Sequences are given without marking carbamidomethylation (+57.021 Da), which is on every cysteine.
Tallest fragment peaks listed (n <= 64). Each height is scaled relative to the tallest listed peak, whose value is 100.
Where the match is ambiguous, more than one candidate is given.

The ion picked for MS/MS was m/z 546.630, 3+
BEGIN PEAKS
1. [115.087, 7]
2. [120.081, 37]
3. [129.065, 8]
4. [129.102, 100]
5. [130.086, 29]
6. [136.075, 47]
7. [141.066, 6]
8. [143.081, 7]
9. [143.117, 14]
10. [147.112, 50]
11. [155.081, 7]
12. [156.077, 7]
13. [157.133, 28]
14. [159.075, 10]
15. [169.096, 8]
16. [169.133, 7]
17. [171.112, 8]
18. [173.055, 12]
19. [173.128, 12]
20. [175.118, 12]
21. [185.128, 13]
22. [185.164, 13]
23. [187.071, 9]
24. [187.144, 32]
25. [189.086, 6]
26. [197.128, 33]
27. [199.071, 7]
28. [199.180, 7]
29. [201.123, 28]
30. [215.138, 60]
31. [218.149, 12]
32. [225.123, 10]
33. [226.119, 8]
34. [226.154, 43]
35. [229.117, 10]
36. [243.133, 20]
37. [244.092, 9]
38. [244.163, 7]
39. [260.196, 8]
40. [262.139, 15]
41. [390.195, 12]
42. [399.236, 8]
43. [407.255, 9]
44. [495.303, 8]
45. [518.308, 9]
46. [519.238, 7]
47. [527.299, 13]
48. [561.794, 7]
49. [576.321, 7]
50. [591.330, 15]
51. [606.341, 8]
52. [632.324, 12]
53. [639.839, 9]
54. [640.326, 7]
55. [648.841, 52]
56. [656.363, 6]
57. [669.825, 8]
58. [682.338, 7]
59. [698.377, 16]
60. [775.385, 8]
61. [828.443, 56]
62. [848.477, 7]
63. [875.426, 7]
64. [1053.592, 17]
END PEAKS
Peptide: ELVDGAPKPVLEGAN(+0.98)K
Estimated confidence: 0.99
Calculated mass: 1636.8672 Da | Cleavages seen: 11 of 15 | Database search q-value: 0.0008 | Observed mass: 1636.868 Da | Order taken from the database: E1-L2, G5-A6, P9-V10, G13-A14
Fragment annotation:
y1 +K	147.112
y2 +N(+0.98)	262.139
y4 +GA	390.195
y5 +E	519.238
y6 +L	632.324
y8 +PV	828.443
y10 +PK	1053.592
y10++	527.299
y12++ +GA	591.330
y13++ +D	648.841
y14++ +V	698.377
b2 +EL	243.133
b7	682.338
y1-H2O	129.102
y1-NH3	130.086
y13-H2O++	639.839
y13-NH3++	640.326
b2-H2O	225.123
a2	215.138
internal GAP	226.119
internal DGA	244.092

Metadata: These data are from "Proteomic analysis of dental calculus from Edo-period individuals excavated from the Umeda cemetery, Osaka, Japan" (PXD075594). The protein sample was treated with trypsin for digestion. For these measurements the instrument was Q Exactive Plus and fragmentation was done by HCD.